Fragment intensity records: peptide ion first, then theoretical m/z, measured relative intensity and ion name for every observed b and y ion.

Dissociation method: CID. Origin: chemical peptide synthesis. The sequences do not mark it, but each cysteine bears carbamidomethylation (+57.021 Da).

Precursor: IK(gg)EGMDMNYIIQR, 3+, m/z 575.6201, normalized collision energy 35
175.119|0.03 <y1>
243.140|0.04 <b3(2+)>
265.176|0.03 <y4(2+)>
271.650|0.01 <b4(2+)>
303.178|0.15 <y2>
346.708|0.06 <y5(2+)>
356.229|0.07 <b2>
394.684|0.04 <b6(2+)>
403.730|0.09 <y6(2+)>
416.262|1.00 <y3>
460.204|0.09 <b7(2+)>
469.250|0.06 <y7(2+)>
485.272|0.03 <b3>
517.226|0.25 <b8(2+)>
526.763|0.02 <y8(2+)>
529.346|0.70 <y4>
542.293|0.02 <b4>
598.757|0.43 <b9(2+)>
620.794|0.01 <y10(2+)>
655.299|0.30 <b10(2+)>
673.334|0.05 <b5>
685.316|0.05 <y11(2+)>
692.409|0.25 <y5>
711.841|0.15 <b11(2+)>
775.871|0.17 <b12(2+)>
788.361|0.11 <b6>
806.452|0.14 <y6>
919.401|0.08 <b7>
937.492|0.02 <y7>
1033.444|0.07 <b8>
1196.507|0.04 <b9>

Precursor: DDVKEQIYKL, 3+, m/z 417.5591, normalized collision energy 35
132.102|0.01 <y1>
212.134|0.01 <y3(2+)>
229.616|0.02 <b4(2+)>
231.061|0.20 <b2>
260.197|0.02 <y2>
268.676|0.02 <y4(2+)>
330.130|0.05 <b3>
332.705|0.02 <y5(2+)>
358.167|0.06 <b6(2+)>
397.226|0.06 <y6(2+)>
423.260|0.14 <y3>
461.274|0.40 <y7(2+)>
496.240|0.01 <b8(2+)>
510.808|1.00 <y8(2+)>
536.344|0.07 <y4>
560.288|0.06 <b9(2+)>
568.322|0.12 <y9(2+)>
587.267|0.05 <b5>
664.403|0.01 <y5>
715.326|0.06 <b6>

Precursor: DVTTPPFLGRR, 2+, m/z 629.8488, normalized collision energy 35
373.227|0.02 <y6(2+)>
421.753|0.21 <y7(2+)>
472.277|0.06 <y8(2+)>
501.326|0.01 <y4>
514.251|0.01 <b5>
522.801|0.06 <y9(2+)>
572.335|1.00 <y10(2+)>
611.304|0.03 <b6>
745.447|0.02 <y6>
842.500|0.08 <y7>
1084.579|0.03 <b10>

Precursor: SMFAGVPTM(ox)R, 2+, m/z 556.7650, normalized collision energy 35
219.080|0.05 <b2>
366.148|0.10 <b3>
437.185|0.14 <b4>
447.729|0.25 <y8(2+)>
494.207|0.05 <b5>
520.255|1.00 <y4>
593.275|0.50 <b6>
619.323|0.09 <y5>
676.345|0.30 <y6>
747.382|0.15 <y7>
894.450|0.09 <y8>

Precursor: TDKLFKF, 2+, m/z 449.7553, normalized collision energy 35
166.086|0.52 <y1>
217.082|0.20 <b2>
277.670|0.08 <y4(2+)>
294.181|0.24 <y2>
303.168|0.03 <b5(2+)>
341.718|0.69 <y5(2+)>
345.177|0.13 <b3>
367.216|0.51 <b6(2+)>
399.231|0.18 <y6(2+)>
441.250|1.00 <y3>
458.261|0.22 <b4>
554.334|0.53 <y4>
605.329|0.60 <b5>
682.429|0.39 <y5>
733.424|0.54 <b6>
797.456|0.04 <y6>

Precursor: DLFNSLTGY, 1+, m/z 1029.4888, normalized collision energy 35
340.150|0.05 <y3>
453.234|0.06 <y4>
490.230|0.11 <b4>
540.266|0.15 <y5>
577.262|0.28 <b5>
654.309|0.15 <y6>
690.346|1.00 <b6>
791.393|0.93 <b7>
801.378|0.31 <y7>
848.415|0.80 <b8>
914.462|0.06 <y8>

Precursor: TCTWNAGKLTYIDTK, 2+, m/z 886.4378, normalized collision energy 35
248.160|0.06 <y2>
363.187|0.27 <y3>
427.237|0.09 <y7(2+)>
460.208|0.06 <b8(2+)>
476.271|0.09 <y4>
519.795|0.06 <y9(2+)>
549.213|0.03 <b4>
555.314|0.09 <y10(2+)>
612.335|0.06 <y11(2+)>
639.335|0.33 <y5>
648.806|0.06 <b11(2+)>
663.255|0.15 <b5>
705.375|0.36 <y12(2+)>
734.293|0.18 <b6>
740.383|0.79 <y6>
755.899|0.27 <y13(2+)>
762.861|0.09 <b13(2+)>
791.314|0.15 <b7>
813.385|0.33 <b14(2+)>
835.914|0.18 <y14(2+)>
853.467|0.85 <y7>
919.409|0.06 <b8>
981.562|0.12 <y8>
1032.493|0.33 <b9>
1038.583|0.82 <y9>
1109.620|0.27 <y10>
1133.541|0.21 <b10>
1223.663|0.45 <y11>
1296.604|0.15 <b11>
1409.688|0.45 <b12>
1510.790|0.09 <y13>
1524.715|1.00 <b13>
1625.763|0.12 <b14>

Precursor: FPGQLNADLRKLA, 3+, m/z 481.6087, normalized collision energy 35
245.128|0.05 <b2>
300.713|1.00 <y5(2+)>
302.150|0.03 <b3>
393.745|0.03 <y7(2+)>
430.208|0.03 <b4>
450.767|0.07 <y8(2+)>
507.309|0.08 <y9(2+)>
571.338|0.07 <y10(2+)>
599.849|0.59 <y11(2+)>
600.419|0.59 <y5>
620.844|0.03 <b11(2+)>
648.375|0.44 <y12(2+)>
677.385|0.03 <b12(2+)>
843.400|0.25 <b8>

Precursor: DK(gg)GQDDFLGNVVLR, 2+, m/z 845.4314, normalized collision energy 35
288.203|0.14 <y2>
358.172|0.14 <b2>
385.748|0.03 <y7(2+)>
387.271|0.27 <y3>
415.194|0.07 <b3>
459.282|0.01 <y8(2+)>
460.691|0.01 <b7(2+)>
486.340|0.19 <y4>
517.233|0.02 <b8(2+)>
543.252|0.09 <b4>
574.309|0.03 <y10(2+)>
600.383|0.15 <y5>
602.765|0.06 <b10(2+)>
638.338|0.01 <y11(2+)>
652.299|0.03 <b11(2+)>
657.404|1.00 <y6>
658.279|0.33 <b5>
666.849|0.02 <y12(2+)>
701.833|0.07 <b12(2+)>
758.376|0.08 <b13(2+)>
770.488|0.57 <y7>
773.306|0.19 <b6>
787.918|0.65 <y13(2+)>
917.557|0.40 <y8>
920.374|0.18 <b7>
1032.584|0.34 <y9>
1033.458|0.50 <b8>
1090.480|0.08 <b9>
1147.611|0.39 <y10>
1204.523|0.08 <b10>
1275.669|0.14 <y11>
1303.591|0.19 <b11>
1332.691|0.81 <y12>
1402.660|0.15 <b12>
1515.744|0.16 <b13>

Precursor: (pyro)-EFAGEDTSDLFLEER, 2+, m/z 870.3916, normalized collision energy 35
259.108|0.01 <b2>
304.162|0.21 <y2>
330.145|0.05 <b3>
387.166|0.05 <b4>
433.204|0.46 <y3>
461.237|0.02 <y7(2+)>
504.753|0.03 <y8(2+)>
516.209|0.12 <b5>
546.288|1.00 <y4>
555.277|0.06 <y9(2+)>
631.236|0.10 <b6>
677.312|0.08 <y11(2+)>
693.357|0.96 <y5>
705.823|0.36 <y12(2+)>
732.284|0.50 <b7>
741.341|0.49 <y13(2+)>
806.441|0.52 <y6>
814.876|0.27 <y14(2+)>
819.316|0.26 <b8>
921.468|0.31 <y7>
934.342|0.27 <b9>
1008.500|0.28 <y8>
1047.427|0.69 <b10>
1109.547|0.20 <y9>
1194.495|0.82 <b11>
1224.574|0.31 <y10>
1307.579|0.41 <b12>
1353.617|0.01 <y11>
1410.638|0.01 <y12>
1436.622|0.25 <b13>
1481.675|0.03 <y13>
1565.664|0.09 <b14>

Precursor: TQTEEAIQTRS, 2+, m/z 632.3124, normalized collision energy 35
230.114|0.26 <b2>
262.151|0.08 <y2>
331.161|0.05 <b3>
363.199|0.24 <y3>
460.204|0.09 <b4>
467.235|0.02 <y8(2+)>
491.257|0.57 <y4>
517.759|0.11 <y9(2+)>
579.791|1.00 <b10(2+)>
581.789|0.13 <y10(2+)>
589.246|0.16 <b5>
604.341|0.33 <y5>
660.284|0.11 <b6>
675.378|0.21 <y6>
773.368|0.25 <b7>
804.421|0.21 <y7>
901.426|0.13 <b8>
933.464|0.16 <y8>
1002.474|0.07 <b9>
1034.511|0.66 <y9>

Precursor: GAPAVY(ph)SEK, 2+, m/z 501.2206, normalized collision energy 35
297.156|0.01 <b4>
396.224|0.03 <b5>
437.191|1.00 <y7(2+)>
606.217|0.04 <y4>
639.254|0.01 <b6>
705.286|0.03 <y5>
776.323|0.01 <y6>
873.375|0.02 <y7>

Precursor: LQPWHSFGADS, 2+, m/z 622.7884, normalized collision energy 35
221.077|0.02 <y2>
242.150|0.27 <b2>
349.135|0.01 <y4>
502.217|0.24 <y9(2+)>
512.754|0.03 <b9(2+)>
566.246|0.03 <y10(2+)>
570.267|0.20 <b10(2+)>
583.236|0.04 <y6>
662.341|0.02 <b5>
720.295|0.02 <y7>
896.441|0.03 <b7>
1003.427|1.00 <y9>
1024.500|0.06 <b9>